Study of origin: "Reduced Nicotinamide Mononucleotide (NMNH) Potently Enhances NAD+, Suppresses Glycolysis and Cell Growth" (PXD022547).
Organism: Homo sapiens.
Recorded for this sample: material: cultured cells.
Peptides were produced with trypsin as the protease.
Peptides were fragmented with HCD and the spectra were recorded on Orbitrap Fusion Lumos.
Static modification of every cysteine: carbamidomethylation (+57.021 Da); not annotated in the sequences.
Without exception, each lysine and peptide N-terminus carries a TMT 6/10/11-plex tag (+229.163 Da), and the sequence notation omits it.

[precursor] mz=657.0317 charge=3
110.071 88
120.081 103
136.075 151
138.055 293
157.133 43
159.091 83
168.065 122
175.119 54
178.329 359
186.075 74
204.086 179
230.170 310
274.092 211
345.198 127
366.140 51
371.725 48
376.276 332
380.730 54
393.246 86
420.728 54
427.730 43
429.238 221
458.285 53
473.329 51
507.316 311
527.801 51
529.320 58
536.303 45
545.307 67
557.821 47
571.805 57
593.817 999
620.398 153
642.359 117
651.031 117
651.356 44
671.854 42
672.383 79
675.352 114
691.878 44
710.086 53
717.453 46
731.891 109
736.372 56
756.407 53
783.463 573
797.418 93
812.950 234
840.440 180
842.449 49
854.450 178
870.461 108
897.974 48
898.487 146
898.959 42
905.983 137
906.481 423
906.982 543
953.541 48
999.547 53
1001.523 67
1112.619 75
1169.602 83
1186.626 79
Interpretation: DLAGRDLTDYLMK
Assignment confidence: 99%
Modifications: only the fixed ones
Chemical formula: C81[13C]8H147N19[15N]2O26S
Monoisotopic mass: 1968.0756 Da
Mass error: -1.2 ppm
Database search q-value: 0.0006
Precursor neutral mass: 1968.073 Da
Termini: one end was not made by the enzyme
Order not shown by the fragments: G4-R5
Identified fragments:
y1 376.276
y2 507.316
y3 620.398
y4 783.463
y5 898.487
y6 999.547
y7 1112.619
y11²⁺ 756.407
y12²⁺ 812.950
b1 345.198
b2 458.285
b3 529.320
b5²⁺ 371.725
b6²⁺ 429.238
b8²⁺ 536.303
b9 1186.626
b9²⁺ 593.817
b10²⁺ 675.352
b11²⁺ 731.891
b12²⁺ 797.418
b6-NH3 840.440
b6-NH3²⁺ 420.728
b9-NH3 1169.602
precursor-H2O³⁺ 651.031
precursor-NH3³⁺ 651.356
immonium Y 136.075
intact tag 230.170